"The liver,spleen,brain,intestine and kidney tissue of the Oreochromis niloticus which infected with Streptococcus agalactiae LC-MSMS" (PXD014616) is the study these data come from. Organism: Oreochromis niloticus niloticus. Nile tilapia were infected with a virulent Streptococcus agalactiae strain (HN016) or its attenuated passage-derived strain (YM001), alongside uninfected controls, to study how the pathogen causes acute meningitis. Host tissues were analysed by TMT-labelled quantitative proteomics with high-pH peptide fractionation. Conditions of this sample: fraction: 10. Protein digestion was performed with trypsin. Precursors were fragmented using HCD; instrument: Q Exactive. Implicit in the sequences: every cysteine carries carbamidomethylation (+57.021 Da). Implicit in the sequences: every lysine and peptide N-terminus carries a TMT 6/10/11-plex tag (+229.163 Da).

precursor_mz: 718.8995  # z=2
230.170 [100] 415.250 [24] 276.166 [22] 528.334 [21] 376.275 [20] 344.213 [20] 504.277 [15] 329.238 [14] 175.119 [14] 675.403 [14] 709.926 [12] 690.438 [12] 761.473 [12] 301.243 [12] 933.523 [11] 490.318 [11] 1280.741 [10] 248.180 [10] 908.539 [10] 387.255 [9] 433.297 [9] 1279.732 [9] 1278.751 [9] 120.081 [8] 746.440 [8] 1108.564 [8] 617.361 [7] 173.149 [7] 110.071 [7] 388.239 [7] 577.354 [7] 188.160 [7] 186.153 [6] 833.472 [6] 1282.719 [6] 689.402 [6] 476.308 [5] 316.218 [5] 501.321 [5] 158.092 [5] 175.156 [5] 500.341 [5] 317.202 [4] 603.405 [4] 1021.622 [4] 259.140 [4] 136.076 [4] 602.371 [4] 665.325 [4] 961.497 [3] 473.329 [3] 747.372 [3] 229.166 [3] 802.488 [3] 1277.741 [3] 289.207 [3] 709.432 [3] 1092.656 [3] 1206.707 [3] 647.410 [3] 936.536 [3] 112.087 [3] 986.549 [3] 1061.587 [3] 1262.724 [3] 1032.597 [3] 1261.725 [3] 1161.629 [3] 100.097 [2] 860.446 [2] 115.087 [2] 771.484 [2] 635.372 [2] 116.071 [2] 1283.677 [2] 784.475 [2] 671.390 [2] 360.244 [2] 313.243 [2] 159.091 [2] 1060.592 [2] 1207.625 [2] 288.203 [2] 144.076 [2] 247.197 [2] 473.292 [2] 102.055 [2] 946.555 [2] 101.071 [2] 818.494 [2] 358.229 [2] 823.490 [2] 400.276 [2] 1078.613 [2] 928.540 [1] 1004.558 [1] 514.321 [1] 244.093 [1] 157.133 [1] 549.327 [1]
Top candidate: VFTLAGDVETR, 0.99
Chemical formula: C61[13C]4H106N15[15N]O20; Theoretical neutral mass: 1435.7874 Da; Error: -2.0 ppm; Matched intensity: 41%; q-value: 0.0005; Precursor neutral mass: 1435.784 Da; Peptide ends: one end was not made by the enzyme
Explained peaks:
- 230.170: tag ion
- 276.166: y2
- 504.277: y4
- 329.238: b1
- 175.119: y1
- 690.438: b4
- 761.473: b5
- 301.243: a1
- 933.523: b7
- 120.081: immonium F
- 1108.564: y10
- 577.354: b3
- 476.308: b2
- 158.092: y1-17
- 259.140: y2-17
- 961.497: y9
- 112.087: immonium R-17
- 1032.597: b8
- 1161.629: b9
- 860.446: y8
- 102.055: immonium E
- 818.494: b6
- 244.093: internal AGD